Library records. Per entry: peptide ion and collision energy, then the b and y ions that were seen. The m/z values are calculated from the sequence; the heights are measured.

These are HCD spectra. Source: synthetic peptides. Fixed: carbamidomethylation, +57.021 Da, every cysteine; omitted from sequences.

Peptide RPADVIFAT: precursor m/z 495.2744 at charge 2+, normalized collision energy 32
652.378 : 100% [b(6)]
799.446 : 61% [b(7)]
539.294 : 37% [b(5)]
120.066 : 24% [y(1)]
870.483 : 20% [b(8)]
191.103 : 15% [y(2)]
440.225 : 14% [b(4)]
400.227 : 4% [b(7)++]
326.692 : 3% [b(6)++]
270.150 : 1% [b(5)++]
338.171 : 1% [y(3)]
435.745 : 1% [b(8)++]

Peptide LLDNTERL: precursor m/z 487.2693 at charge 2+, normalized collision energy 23
747.363 : 100% [y(6)]
227.175 : 26% [b(2)]
860.447 : 18% [y(7)]
632.336 : 14% [y(5)]
342.202 : 6% [b(3)]
430.727 : 6% [y(7)++]
132.102 : 4% [y(1)]
417.246 : 4% [y(3)]
518.293 : 4% [y(4)]
842.437 : 3% [b(7)]
288.203 : 2% [y(2)]
456.245 : 2% [b(4)]
557.293 : 1% [b(5)]

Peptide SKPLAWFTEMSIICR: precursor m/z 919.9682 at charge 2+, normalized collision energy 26
812.405 : 100% [y(13)++]
1156.549 : 38% [y(9)]
1009.481 : 30% [y(8)]
1342.628 : 26% [y(10)]
1413.665 : 16% [y(11)]
216.134 : 14% [b(2)]
1623.802 : 14% [y(13)]
497.308 : 11% [b(5)]
648.350 : 11% [y(5)]
779.390 : 10% [y(6)]
908.433 : 10% [y(7)]
448.234 : 9% [y(3)]
683.388 : 9% [b(6)]
830.456 : 9% [b(7)]
876.452 : 7% [y(14)++]
175.119 : 5% [y(1)]
335.150 : 5% [y(2)]
426.271 : 2% [b(4)]
561.318 : 2% [y(4)]
1060.546 : 2% [b(9)]
1191.587 : 2% [b(10)]

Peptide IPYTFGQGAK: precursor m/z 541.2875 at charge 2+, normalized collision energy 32
484.745 : 100% [y(9)++]
708.367 : 52% [y(7)]
871.431 : 50% [y(8)]
968.484 : 29% [y(9)]
607.320 : 18% [y(6)]
211.144 : 11% [b(2)]
460.251 : 10% [y(5)]
147.113 : 5% [y(1)]
275.171 : 4% [y(3)]
374.207 : 2% [b(3)]
403.230 : 2% [y(4)]
436.219 : 2% [y(8)++]
218.150 : 1% [y(2)]

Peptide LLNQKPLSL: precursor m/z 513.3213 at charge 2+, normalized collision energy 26
799.467 : 100% [y(7)]
227.175 : 43% [b(2)]
219.134 : 22% [y(2)]
557.366 : 19% [y(5)]
400.237 : 17% [y(7)++]
807.509 : 16% [b(7)]
685.424 : 14% [y(6)]
429.271 : 13% [y(4)]
912.551 : 13% [y(8)]
456.779 : 12% [y(8)++]
132.102 : 10% [y(1)]
894.541 : 8% [b(8)]
341.218 : 7% [b(3)]
469.277 : 5% [b(4)]
447.774 : 4% [b(8)++]
597.372 : 3% [b(5)]
694.425 : 2% [b(6)]

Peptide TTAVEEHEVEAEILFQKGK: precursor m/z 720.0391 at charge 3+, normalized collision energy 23
978.507 : 100% [y(17)++]
893.455 : 60% [y(15)++]
942.989 : 40% [y(16)++]
663.296 : 30% [b(12)++]
203.103 : 20% [b(2)]
607.356 : 20% [y(5)]
828.933 : 20% [y(14)++]
764.412 : 10% [y(13)++]
1325.586 : 10% [b(12)]

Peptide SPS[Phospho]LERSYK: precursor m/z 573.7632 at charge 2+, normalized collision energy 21
481.721 : 100% [y(7)++]
530.247 : 9% [y(8)++]
795.436 : 9% [y(6)]
147.113 : 6% [y(1)]
553.309 : 6% [y(4)]
1000.414 : 6% [b(8)]
185.092 : 5% [b(2)]
594.217 : 5% [b(5)]
962.434 : 5% [y(7)]
310.176 : 4% [y(2)]
397.208 : 4% [y(3)]
682.352 : 4% [y(5)]
398.222 : 3% [y(6)++]
750.318 : 3% [b(6)]
352.090 : 2% [b(3)]

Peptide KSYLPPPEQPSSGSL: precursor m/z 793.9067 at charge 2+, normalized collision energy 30
1095.532 : 100% [y(11)]
492.282 : 80% [b(4)]
547.272 : 76% [y(6)]
1040.541 : 65% [b(9)]
998.479 : 39% [y(10)]
589.334 : 21% [b(5)]
219.134 : 19% [y(2)]
912.483 : 15% [b(8)]
901.426 : 13% [y(9)]
686.387 : 10% [b(6)]
132.102 : 9% [y(1)]
1224.626 : 9% [b(11)]
216.134 : 7% [b(2)]
363.187 : 7% [y(4)]
675.331 : 7% [y(7)]
520.774 : 5% [b(9)++]
728.359 : 5% [b(14)++]
1311.658 : 5% [b(12)]
276.155 : 3% [y(3)]
379.198 : 3% [b(3)]
450.219 : 3% [y(5)]
569.301 : 3% [b(10)++]
684.843 : 3% [b(13)++]
392.224 : 2% [b(7)++]
783.440 : 2% [b(7)]
1368.679 : 2% [b(13)]
612.817 : 1% [b(11)++]

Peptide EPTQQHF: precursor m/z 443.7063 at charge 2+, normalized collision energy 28
660.310 : 100% [y(5)]
431.204 : 92% [y(3)]
330.659 : 69% [y(5)++]
559.262 : 68% [y(4)]
303.145 : 60% [y(2)]
379.185 : 43% [y(6)++]
166.086 : 15% [y(1)]
280.135 : 11% [y(4)++]
227.103 : 7% [b(2)]
757.363 : 4% [y(6)]
721.326 : 3% [b(6)]
584.267 : 1% [b(5)]